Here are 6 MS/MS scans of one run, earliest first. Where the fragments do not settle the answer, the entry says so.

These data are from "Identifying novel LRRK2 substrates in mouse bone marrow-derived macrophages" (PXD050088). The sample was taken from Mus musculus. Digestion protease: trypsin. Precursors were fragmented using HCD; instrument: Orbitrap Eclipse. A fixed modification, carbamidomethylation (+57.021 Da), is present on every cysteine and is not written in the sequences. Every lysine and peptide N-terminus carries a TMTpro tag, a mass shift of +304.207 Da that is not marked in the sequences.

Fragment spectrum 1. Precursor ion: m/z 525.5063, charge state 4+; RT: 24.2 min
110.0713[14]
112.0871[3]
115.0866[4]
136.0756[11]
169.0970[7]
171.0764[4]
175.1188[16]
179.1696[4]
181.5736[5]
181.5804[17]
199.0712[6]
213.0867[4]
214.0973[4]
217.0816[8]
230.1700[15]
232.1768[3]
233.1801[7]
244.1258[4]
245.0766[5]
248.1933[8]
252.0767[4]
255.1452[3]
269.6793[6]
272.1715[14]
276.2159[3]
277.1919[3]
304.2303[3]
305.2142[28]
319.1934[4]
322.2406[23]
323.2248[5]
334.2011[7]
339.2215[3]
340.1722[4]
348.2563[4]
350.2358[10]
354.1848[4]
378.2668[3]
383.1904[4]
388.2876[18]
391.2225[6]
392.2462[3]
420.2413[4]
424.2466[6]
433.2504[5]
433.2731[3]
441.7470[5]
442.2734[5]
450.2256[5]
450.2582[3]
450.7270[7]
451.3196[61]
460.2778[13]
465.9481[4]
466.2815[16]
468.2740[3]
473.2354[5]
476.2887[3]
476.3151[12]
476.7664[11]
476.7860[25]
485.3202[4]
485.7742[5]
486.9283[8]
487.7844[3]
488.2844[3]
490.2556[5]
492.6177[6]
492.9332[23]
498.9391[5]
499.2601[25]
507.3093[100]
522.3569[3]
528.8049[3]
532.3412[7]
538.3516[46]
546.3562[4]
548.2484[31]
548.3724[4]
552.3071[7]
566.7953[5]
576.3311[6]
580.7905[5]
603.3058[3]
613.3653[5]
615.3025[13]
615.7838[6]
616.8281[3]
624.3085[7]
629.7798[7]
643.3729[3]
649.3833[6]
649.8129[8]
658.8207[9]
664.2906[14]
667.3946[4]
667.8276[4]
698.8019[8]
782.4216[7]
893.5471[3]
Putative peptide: HRNS[Phospho]TDYSSESK [90%]; alternatively HRNST[Phospho]DYSSESK [10%]
Same sequence; the site is what is uncertain.
PTMs: phosphorylation on S4
Calculated monoisotopic mass: 2097.9978 Da
Matched intensity: 32%
Interpreted peaks, taking the likeliest candidate: {"y1": 451.3196, "y2": 538.3516, "b6²⁺": 548.2484, "whole tag": 305.2142, "b6-H3PO4²⁺": 499.2601, "b8-H2O²⁺": 664.2906, "immonium H": 110.0713, "immonium Y": 136.0756, "y3²⁺": 334.2011, "b7²⁺": 629.7798, "b8-H3PO4²⁺": 624.3085, "b4-H3PO4²⁺": 391.2225, "y2²⁺": 269.6793, "y3-H2O": 649.3833, "b1": 442.2734, "b7-H3PO4²⁺": 580.7905, "b5-H3PO4²⁺": 441.7470, "y3": 667.3946, "b9-H3PO4²⁺": 667.8276, "immonium R-NH3": 112.0871}

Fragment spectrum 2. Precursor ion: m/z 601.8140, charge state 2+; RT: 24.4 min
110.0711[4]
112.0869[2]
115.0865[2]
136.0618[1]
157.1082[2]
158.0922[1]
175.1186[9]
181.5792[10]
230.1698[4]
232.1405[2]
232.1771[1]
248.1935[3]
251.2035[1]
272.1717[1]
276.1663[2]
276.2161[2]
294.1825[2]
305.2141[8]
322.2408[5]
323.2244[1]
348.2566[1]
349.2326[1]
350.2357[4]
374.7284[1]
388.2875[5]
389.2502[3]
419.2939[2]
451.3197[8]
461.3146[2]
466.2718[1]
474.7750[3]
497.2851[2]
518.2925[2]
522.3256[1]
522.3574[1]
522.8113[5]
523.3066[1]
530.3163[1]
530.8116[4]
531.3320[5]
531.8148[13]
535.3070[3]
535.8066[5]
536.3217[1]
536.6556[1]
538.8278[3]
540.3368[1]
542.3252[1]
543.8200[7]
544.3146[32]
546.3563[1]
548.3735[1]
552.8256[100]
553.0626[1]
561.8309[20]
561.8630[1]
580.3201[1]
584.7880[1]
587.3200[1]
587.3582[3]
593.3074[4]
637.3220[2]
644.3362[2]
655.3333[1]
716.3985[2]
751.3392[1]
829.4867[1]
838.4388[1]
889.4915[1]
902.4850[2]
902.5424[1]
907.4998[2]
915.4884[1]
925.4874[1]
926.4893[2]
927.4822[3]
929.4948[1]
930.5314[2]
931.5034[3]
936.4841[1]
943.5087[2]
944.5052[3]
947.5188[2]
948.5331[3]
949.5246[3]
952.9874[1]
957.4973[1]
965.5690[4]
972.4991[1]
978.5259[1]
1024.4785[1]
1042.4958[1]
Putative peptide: RGS[Phospho]ELTR [99%]
PTMs: phosphorylation on S3
Calculated monoisotopic mass: 1201.6141 Da
Matched intensity: 38%
Interpreted peaks: {"prec-H3PO4²⁺": 552.8256, "y1": 175.1186, "whole tag": 305.2141, "y3": 389.2502, "b3-H3PO4": 587.3582, "y4": 518.2925, "b1": 461.3146, "immonium R-NH3": 112.0869, "b6-H3PO4": 930.5314, "b4-H3PO4": 716.3985, "y6-H3PO4": 644.3362, "y2": 276.1663, "y1-H2O": 157.1082, "b5-H3PO4": 829.4867, "y5-H3PO4": 587.3200, "y1-NH3": 158.0922}

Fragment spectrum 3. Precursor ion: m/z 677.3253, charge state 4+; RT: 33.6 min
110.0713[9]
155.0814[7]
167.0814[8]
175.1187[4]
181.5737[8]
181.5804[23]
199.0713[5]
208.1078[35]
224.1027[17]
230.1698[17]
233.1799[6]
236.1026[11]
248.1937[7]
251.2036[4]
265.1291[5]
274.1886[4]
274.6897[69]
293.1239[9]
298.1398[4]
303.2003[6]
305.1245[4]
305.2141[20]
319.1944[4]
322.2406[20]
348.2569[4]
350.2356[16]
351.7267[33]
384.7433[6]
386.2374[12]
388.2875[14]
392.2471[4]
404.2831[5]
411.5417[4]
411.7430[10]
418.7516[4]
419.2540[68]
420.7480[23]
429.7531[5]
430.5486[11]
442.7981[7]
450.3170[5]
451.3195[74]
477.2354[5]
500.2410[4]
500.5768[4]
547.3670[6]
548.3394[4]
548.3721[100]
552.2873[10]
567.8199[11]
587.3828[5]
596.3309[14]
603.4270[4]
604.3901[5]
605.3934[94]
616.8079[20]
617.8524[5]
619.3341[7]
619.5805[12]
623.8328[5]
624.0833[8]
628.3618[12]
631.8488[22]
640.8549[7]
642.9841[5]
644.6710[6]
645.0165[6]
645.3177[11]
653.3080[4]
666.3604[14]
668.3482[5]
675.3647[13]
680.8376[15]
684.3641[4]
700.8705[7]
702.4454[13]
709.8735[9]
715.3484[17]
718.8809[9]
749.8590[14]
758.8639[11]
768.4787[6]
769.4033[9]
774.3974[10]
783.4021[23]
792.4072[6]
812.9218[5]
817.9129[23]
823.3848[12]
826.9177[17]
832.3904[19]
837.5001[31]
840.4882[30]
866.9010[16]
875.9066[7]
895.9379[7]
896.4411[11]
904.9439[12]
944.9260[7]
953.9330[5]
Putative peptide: VRAHS[Phospho]PAEGASSESSS[Phospho]PGPK [95%]
PTMs: phosphorylation on S5 and phosphorylation on S16
Calculated monoisotopic mass: 2705.2708 Da
Matched intensity: 60%
Interpreted peaks: {"y2": 548.3721, "y3": 605.3934, "y1": 451.3195, "y2²⁺": 274.6897, "b5-H3PO4²⁺": 419.2540, "y4²⁺": 351.7267, "b5-H3PO4": 837.5001, "b13-H3PO4²⁺": 783.4021, "b10-H3PO4²⁺": 631.8488, "b8²⁺": 616.8079, "whole tag": 305.2141, "b13²⁺": 832.3904, "b14-H3PO4²⁺": 826.9177, "b11-H2O²⁺": 715.3484, "b14-H2O²⁺": 866.9010, "b10²⁺": 680.8376, "b9-H3PO4²⁺": 596.3309, "y4": 702.4454, "b11-H3PO4²⁺": 675.3647, "y5-H3PO4²⁺": 386.2374, "b13-H2O²⁺": 823.3848, "b12-H2O²⁺": 758.8639, "b9³⁺": 430.5486, "b9²⁺": 645.3177, "b8-H3PO4²⁺": 567.8199, "b7²⁺": 552.2873, "b12-H3PO4²⁺": 718.8809, "immonium H": 110.0713, "b14²⁺": 875.9066, "internal-PG": 155.0814, "y3²⁺": 303.2003, "b4²⁺": 384.7433, "b4": 768.4787, "b1": 404.2831, "y6-H3PO4²⁺": 429.7531, "b16-H3PO4²⁺": 953.9330, "y3-H2O": 587.3828, "b8³⁺": 411.5417, "internal-PAE": 298.1398, "a3": 603.4270}

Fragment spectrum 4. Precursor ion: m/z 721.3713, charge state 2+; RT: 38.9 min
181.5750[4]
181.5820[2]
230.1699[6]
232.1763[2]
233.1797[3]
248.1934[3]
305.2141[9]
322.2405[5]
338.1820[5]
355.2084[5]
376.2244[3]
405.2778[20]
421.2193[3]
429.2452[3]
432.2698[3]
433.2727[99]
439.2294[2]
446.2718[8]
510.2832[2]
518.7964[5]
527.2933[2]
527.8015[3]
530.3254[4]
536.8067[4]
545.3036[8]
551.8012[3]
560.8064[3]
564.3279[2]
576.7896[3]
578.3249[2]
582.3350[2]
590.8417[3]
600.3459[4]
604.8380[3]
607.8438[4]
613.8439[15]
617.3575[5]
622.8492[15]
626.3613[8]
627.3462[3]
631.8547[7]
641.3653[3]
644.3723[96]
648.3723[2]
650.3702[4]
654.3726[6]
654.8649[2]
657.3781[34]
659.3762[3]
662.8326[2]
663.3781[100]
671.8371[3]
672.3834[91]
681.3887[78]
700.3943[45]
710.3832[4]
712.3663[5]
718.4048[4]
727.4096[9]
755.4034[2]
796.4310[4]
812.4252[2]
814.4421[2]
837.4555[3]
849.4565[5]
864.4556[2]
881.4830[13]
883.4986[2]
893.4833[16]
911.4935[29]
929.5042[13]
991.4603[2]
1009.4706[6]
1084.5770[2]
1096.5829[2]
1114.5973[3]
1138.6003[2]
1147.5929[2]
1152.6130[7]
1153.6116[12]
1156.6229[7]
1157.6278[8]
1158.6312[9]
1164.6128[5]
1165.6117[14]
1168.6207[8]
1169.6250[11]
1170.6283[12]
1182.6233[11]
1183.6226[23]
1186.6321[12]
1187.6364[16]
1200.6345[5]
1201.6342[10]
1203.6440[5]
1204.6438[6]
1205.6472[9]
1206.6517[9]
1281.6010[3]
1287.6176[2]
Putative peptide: QPST[Phospho]PTRTAV [99%]
PTMs: phosphorylation on T4
Calculated monoisotopic mass: 1440.7298 Da
Matched intensity: 43%
Interpreted peaks: {"b1": 433.2727, "y6": 644.3723, "prec-H3PO4²⁺": 672.3834, "b4-H3PO4": 700.3943, "y9-H3PO4": 911.4935, "a1": 405.2778, "b9-H3PO4²⁺": 613.8439, "whole tag": 305.2141, "y7-H3PO4": 727.4096, "y4": 446.2718, "y6-H2O": 626.3613, "y9": 1009.4706, "prec-H2O²⁺": 712.3663, "b3": 617.3575, "internal-PTR": 355.2084, "b2": 530.3254, "b7-H3PO4²⁺": 527.8015, "y4-NH3": 429.2452, "b7²⁺": 576.7896, "y6-NH3": 627.3462, "b9²⁺": 662.8326, "b8-H3PO4²⁺": 578.3249, "y8-H3PO4": 814.4421, "internal-PTRTA": 527.2933, "y9-H2O": 991.4603}

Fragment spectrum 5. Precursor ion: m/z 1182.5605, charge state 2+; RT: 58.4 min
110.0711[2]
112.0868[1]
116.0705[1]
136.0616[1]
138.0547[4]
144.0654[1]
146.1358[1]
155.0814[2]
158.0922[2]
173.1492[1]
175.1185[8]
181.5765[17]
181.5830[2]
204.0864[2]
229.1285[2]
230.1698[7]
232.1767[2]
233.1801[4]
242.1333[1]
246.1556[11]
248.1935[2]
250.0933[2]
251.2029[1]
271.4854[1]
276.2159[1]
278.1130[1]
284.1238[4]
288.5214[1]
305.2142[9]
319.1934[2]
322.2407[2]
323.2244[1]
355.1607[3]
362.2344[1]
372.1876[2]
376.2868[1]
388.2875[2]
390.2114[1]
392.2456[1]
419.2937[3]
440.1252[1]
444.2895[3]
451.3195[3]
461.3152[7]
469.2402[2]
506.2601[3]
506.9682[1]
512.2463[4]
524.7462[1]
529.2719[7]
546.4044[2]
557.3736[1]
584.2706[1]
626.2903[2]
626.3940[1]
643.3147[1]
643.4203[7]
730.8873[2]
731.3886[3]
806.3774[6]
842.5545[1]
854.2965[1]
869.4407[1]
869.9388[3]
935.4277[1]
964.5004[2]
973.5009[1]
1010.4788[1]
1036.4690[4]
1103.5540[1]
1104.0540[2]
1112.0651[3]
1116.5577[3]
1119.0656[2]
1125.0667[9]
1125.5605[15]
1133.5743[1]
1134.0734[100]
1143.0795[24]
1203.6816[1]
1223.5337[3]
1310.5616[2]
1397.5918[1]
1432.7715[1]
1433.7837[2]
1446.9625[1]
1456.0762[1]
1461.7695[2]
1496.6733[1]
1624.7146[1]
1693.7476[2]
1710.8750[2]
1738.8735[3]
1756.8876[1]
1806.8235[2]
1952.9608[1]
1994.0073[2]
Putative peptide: RIS[Phospho]QVSSGETEYNPGEAR [40%]; alternatively RISQVSS[Phospho]GETEYNPGEAR [30%]; alternatively RISQVS[Phospho]SGETEYNPGEAR [30%]
Same sequence; the site is what is uncertain.
Interpreted peaks, taking the likeliest candidate: {"b7-NH3": 1125.5605, "y2": 246.1556, "whole tag": 305.2142, "y1": 175.1185, "b3-H3PO4": 643.4203, "b1": 461.3152, "y5": 529.2719, "y7": 806.3774, "internal-PGE": 284.1238, "y5-NH3": 512.2463, "y9": 1036.4690, "internal-PGEA": 355.1607, "b11-H3PO4²⁺ iso1": 731.3886, "a2": 546.4044, "y6-NH3": 626.2903, "b11-H3PO4²⁺": 730.8873, "y2-NH3": 229.1285, "y1-NH3": 158.0922, "immonium R-NH3": 112.0868, "b2-NH3": 557.3736, "prec-H3PO4²⁺": 1133.5743, "y8": 935.4277, "y6": 643.3147}

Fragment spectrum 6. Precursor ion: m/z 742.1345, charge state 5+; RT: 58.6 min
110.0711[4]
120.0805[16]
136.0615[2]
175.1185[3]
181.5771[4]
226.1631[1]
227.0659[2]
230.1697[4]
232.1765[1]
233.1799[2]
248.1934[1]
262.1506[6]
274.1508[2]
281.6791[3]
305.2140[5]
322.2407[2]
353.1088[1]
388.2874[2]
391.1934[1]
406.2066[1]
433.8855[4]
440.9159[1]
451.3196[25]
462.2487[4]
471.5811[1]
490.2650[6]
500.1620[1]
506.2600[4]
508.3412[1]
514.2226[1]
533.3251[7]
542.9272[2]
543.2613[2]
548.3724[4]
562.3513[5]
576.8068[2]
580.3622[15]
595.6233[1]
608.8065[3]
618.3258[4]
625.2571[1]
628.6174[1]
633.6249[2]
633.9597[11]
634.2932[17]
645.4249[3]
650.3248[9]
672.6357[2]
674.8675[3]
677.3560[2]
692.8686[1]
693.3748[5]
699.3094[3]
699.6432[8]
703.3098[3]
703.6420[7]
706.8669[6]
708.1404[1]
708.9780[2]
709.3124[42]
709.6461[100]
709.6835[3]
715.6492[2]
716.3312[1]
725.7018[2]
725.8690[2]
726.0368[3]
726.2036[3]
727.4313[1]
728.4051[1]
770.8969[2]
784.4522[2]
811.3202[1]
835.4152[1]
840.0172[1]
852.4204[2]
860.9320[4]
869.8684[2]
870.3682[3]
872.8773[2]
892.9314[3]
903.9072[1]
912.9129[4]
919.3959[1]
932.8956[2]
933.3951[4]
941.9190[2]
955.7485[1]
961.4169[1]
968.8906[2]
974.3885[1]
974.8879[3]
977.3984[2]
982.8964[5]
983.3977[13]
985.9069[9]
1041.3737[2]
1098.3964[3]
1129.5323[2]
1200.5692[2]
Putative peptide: LDHQRM[Oxidation]DT[Phospho]IQEDPSTDSHADDDGFEK [99%]
PTMs: oxidation on M6 and phosphorylation on T8
Calculated monoisotopic mass: 3705.6387 Da
Matched intensity: 26%
Interpreted peaks: {"y1": 451.3196, "immonium F": 120.0805, "y2": 580.3622, "b8-H3PO4²⁺": 650.3248, "b2": 533.3251, "b9-H3PO4²⁺": 706.8669, "whole tag": 305.2140, "y2-H2O": 562.3513, "y14²⁺": 912.9129, "immonium H": 110.0711, "y2-H2O²⁺": 281.6791, "b7²⁺": 608.8065, "b12-H3PO4²⁺": 892.9314, "b8²⁺": 699.3094, "b12²⁺": 941.9190, "y4": 784.4522, "y8": 1200.5692, "y7": 1129.5323, "b10-H3PO4²⁺": 770.8969, "b7³⁺": 406.2066, "y1²⁺": 226.1631, "y15-H2O²⁺": 961.4169, "y14-H2O²⁺": 903.9072, "b11-H3PO4²⁺": 835.4152, "y3": 727.4313, "internal-PSTDSH": 625.2571}